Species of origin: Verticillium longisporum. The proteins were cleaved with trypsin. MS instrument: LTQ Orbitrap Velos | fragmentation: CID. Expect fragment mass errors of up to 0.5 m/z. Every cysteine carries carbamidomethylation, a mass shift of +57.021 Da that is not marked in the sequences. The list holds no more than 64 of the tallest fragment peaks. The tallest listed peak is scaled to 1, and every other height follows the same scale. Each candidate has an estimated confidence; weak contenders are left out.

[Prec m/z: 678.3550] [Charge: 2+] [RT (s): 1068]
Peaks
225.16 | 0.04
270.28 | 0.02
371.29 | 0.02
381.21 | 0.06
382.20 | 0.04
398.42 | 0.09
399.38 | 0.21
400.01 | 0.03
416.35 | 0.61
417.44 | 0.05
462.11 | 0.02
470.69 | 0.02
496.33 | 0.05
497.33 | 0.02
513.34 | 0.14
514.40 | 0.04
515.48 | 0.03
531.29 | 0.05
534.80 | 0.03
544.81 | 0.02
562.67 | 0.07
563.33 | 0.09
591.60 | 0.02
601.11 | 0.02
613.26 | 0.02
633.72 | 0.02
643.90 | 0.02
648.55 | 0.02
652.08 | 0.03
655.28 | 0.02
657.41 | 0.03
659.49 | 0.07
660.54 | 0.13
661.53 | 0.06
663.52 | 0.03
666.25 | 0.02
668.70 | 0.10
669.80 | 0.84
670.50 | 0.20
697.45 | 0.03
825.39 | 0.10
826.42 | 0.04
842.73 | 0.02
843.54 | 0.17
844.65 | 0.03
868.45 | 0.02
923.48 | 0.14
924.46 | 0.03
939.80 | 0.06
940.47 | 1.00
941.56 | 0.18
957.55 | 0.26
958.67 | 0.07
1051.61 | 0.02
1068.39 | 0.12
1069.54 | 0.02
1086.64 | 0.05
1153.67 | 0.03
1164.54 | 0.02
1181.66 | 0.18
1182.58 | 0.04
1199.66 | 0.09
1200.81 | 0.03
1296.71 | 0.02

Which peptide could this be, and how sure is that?
RIENPSQDQLR (confidence 99%)

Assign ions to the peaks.
  371.29 a3
  381.21 b3-H2O
  398.42 y3-H2O
  399.38 b3
  416.35 y3
  417.44 y3 isotope
  496.33 b4-NH3
  497.33 b4-NH3 isotope
  513.34 b4
  531.29 y4
  659.49 y5
  669.80 p-H2O 2+
  697.45 b6
  825.39 b7
  843.54 y7
  844.65 y7 isotope
  923.48 b8-NH3
  924.46 b8-NH3 isotope
  940.47 b8
  941.56 b8 isotope
  957.55 y8
  958.67 y8 isotope
  1051.61 b9-NH3
  1086.64 y9
  1153.67 a10
  1181.66 b10
  1199.66 y10
  1200.81 y10 isotope

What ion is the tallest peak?
For m/z 940.47, the assignment is b8: the first 8 residues (RIENPSQD), charge 1+.